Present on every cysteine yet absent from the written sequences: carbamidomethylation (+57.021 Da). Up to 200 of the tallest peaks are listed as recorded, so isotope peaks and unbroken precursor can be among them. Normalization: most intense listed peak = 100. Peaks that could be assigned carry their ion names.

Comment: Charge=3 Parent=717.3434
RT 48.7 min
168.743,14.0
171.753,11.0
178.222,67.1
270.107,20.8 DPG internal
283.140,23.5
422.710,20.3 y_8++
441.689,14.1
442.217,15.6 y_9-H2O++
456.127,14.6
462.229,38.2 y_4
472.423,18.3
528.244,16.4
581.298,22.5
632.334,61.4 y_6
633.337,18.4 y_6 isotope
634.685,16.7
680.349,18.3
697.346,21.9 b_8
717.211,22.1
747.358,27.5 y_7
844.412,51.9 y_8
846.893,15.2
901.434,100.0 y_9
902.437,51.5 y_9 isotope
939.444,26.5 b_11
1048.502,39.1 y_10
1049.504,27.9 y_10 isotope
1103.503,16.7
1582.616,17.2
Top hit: AATDPGALGGQYFGPDGIGETR (prob. 0.90)
Molecular formula: C93H140N26O33; Matched intensity: 63%

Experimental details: Material from Mycolicibacterium smegmatis was analysed. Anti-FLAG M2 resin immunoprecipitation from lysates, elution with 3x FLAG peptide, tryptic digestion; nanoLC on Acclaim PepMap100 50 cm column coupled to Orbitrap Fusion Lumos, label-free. Experimental condition: material: cells; genotype: wild type (untagged); time: exponential phase (6 h); medium: Middlebrook 7H9 with 0.2% glycerol and 0.05% Tween 80; extract: anti-FLAG immunoprecipitation eluate. Protein digestion was performed with trypsin. Instrument: Orbitrap Fusion Lumos; fragmentation: HCD.